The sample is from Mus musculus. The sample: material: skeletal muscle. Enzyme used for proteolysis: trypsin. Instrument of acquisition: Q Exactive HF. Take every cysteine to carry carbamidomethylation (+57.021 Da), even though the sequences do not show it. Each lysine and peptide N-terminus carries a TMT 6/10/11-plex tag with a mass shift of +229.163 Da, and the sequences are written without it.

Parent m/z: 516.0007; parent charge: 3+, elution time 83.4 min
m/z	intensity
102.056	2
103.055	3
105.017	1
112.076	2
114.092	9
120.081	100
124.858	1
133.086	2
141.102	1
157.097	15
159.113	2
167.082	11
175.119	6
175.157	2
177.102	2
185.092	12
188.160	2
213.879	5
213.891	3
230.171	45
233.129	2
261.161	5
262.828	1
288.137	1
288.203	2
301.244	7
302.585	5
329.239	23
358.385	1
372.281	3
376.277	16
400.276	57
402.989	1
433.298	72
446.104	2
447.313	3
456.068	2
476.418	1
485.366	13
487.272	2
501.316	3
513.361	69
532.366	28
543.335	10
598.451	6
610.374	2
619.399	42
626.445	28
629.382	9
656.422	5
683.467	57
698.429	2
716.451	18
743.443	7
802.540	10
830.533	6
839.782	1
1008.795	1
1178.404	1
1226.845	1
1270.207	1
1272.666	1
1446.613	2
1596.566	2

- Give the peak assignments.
  y1 +K at 376.277, y2 +G at 433.298, y3 +V at 532.366, y4 +S at 619.399, y5 +P at 716.451, b1 +V at 329.239, b2 +A at 400.276, b3 +L at 513.361, b4 +I at 626.445, b5 +G at 683.467, b6 +F at 830.533, a1 at 301.244, a2 at 372.281, a3 at 485.366, a4 at 598.451, a6 at 802.540, internal VG at 157.097, internal PS-H2O at 167.082, internal PS at 185.092, imm. F at 120.081, cleaved tag at 230.171

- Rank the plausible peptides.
  VALIGFPSVGK [99%]

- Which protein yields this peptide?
  Developmentally-regulated GTP-binding protein 2 (Drg2, Q9QXB9), residues 65 to 75.

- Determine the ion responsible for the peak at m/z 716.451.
  For m/z 716.451, the assignment is y5: the last 5 residues (PSVGK), charge 1+.

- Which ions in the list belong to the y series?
  y1, y2, y3, y4 and y5.